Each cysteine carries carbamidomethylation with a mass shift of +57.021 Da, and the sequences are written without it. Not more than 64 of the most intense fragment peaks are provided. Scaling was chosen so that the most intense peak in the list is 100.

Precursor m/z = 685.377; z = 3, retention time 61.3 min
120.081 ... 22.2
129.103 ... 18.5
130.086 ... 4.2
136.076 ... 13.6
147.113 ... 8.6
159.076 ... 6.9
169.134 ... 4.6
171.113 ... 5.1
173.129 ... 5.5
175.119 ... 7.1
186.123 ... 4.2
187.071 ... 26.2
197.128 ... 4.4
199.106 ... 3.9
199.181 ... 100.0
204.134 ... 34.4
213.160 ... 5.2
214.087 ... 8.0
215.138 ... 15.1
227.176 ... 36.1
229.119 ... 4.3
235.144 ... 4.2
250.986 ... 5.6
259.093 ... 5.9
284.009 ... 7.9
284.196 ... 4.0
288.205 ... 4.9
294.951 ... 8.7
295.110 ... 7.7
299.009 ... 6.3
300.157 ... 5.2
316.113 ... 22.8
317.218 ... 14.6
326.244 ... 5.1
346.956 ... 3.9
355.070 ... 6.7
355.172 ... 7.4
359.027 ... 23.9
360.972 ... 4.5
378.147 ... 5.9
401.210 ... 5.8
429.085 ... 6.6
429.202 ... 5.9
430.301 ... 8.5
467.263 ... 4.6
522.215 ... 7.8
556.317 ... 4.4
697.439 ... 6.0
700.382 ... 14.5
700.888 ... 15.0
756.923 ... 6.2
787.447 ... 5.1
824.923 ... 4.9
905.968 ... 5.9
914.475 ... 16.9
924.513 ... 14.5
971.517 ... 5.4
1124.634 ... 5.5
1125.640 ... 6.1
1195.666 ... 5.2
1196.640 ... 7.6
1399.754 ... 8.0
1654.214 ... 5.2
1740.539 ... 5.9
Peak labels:
mz,ion
147.113,y1 +K
204.134,y2 +G
317.218,y3 +L
430.301,y4 +L
787.447,y7 +DLQ[Deamidated]
924.513,y8 +H
1124.634,y10 +SL
1195.666,y11 +A
1399.754,y13 +GF
700.382,y13^2
756.923,y14^2 +L
914.475,y17^2 +GEE
227.176,b2 +IL
284.196,b3 +G
129.103,y1-H2O
130.086,y1-NH3
186.123,y2-H2O
905.968,y17-NH3^2
199.181,a2
159.076,internal-AS
171.113,internal-LG
187.071,internal-GE
229.119,internal-DL
259.093,internal-EE
300.157,internal-LGE
316.113,internal-GEE
120.081,F immonium
700.888,y13^2 iso1
1125.640,y10 iso1
Sequence: ILGEELGFASLHDLQ[Deamidated]LLGK (95%)
PTMs: deamidation on Q15 | Elemental formula: C94H152N22O29 | Theoretical neutral mass: 2053.1096 Da | Intensity explained: 64% | Protein match: Apolipoprotein B-100 (APOB, P04114) | Protein's organism: Homo sapiens | Observed mass: 2053.109 Da

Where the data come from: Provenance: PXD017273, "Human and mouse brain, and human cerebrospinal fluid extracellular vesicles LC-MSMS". The study's record names Homo sapiens and Mus musculus. CSF EVs isolated with MagCapture Exosome Isolation Kit PS; short SDS-PAGE run, in-gel trypsin digestion; NanoAcquity nanoLC on Magic C18AQ, 60 min gradient; Q Exactive positive ESI, top-10 DDA HCD. Experimental condition: material: cerebrospinal fluid extracellular vesicles; extract: phosphatidylserine affinity capture (MagCapture), in-gel digestion. The digest was prepared with trypsin. Fragmentation: HCD; instrument: Q Exactive HF.